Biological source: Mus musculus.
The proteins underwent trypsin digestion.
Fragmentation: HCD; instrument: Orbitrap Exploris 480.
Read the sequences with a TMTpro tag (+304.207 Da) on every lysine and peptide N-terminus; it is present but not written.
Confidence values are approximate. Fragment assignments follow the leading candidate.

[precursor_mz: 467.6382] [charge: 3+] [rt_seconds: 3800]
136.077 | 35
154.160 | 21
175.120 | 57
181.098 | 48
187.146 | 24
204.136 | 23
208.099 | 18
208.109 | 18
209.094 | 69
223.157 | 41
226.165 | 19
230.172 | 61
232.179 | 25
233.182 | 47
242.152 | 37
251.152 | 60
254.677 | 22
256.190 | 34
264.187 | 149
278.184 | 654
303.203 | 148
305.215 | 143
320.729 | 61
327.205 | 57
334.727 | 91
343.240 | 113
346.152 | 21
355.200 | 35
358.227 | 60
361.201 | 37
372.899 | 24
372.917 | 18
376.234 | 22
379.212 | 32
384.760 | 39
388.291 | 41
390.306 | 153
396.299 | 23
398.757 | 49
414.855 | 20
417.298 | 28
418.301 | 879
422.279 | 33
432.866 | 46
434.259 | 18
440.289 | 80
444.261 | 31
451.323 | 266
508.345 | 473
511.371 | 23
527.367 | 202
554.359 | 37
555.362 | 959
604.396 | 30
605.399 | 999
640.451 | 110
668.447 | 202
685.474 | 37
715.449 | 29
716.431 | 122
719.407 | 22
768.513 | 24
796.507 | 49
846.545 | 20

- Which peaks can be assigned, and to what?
  y1 451.323
y1^2+ 226.165
y2 508.345
y2^2+ 254.677
y3 605.399
y3^2+ 303.203
y5 846.545
b1 418.301
b2 555.362
b2^2+ 278.184
b3 668.447
b3^2+ 334.727
b4 796.507
b4^2+ 398.757
y4-H2O 715.449
y4-NH3 716.431
a1 390.306
a2 527.367
a3 640.451
a4 768.513
internal-HL-CO 223.157
internal-LQ 242.152
internal-HL 251.152
internal-HLQ 379.212
intact tag 305.215

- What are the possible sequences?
  IHLQPGK [very strong]